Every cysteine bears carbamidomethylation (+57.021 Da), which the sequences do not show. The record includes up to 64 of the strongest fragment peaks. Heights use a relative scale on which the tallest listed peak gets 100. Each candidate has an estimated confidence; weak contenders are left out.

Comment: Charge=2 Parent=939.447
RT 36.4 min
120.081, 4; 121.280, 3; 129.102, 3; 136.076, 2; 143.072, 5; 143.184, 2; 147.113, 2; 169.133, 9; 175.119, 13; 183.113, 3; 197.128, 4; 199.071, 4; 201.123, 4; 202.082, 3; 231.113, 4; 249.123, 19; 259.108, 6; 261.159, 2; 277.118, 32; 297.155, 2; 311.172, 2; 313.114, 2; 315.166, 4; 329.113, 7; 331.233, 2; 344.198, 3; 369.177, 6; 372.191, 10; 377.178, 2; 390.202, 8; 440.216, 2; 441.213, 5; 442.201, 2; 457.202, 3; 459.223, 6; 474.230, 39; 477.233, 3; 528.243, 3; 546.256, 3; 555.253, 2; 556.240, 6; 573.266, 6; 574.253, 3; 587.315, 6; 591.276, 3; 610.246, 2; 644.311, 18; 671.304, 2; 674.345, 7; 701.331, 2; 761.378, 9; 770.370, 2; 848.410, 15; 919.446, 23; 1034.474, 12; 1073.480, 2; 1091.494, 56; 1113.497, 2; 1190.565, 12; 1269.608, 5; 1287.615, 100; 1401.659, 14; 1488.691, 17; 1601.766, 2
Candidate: EFLSNPVGDASSSLPSDR (firm, 99%)
Modifications: none
Molecular formula: C79H124N22O31
Intensity explained: 89%
Bond coverage: 15 of 17
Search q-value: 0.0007
Peaks accounted for:
y13	1287.615
y11	1091.494
y4	474.230
b2	277.118
y9	919.446
a2	249.123
y13^2+	644.311
y15	1488.691
y8	848.410
y14	1401.659
y1	175.119
y12	1190.565
y10	1034.474
b3-H2O	372.191
y7	761.378
int. PV-CO	169.133
b3	390.202
y6	674.345
b4-H2O	459.223
b2-H2O	259.108
int. PVGD	369.177
y5	587.315
b5-H2O	573.266
y13-H2O	1269.608
Imm-F	120.081
int. LS	201.123
int. PV	197.128
int. LSN	315.166
int. SN	202.082
b5-NH3	574.253
int. LS-H2O	183.113
y4-NH3	457.202
b4	477.233
y11^2+	546.256
b5	591.276
b7-NH3	770.370
int. NPV	311.172
y11-H2O	1073.480
y3	377.178
y16	1601.766
int. PVGDA	440.216
int. FL	261.159
b6-NH3	671.304
y14^2+	701.331
int. LSN-H2O	297.155

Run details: The protein sample was treated with trypsin for digestion. Acquisition details: instrument Q Exactive HF, fragmentation HCD.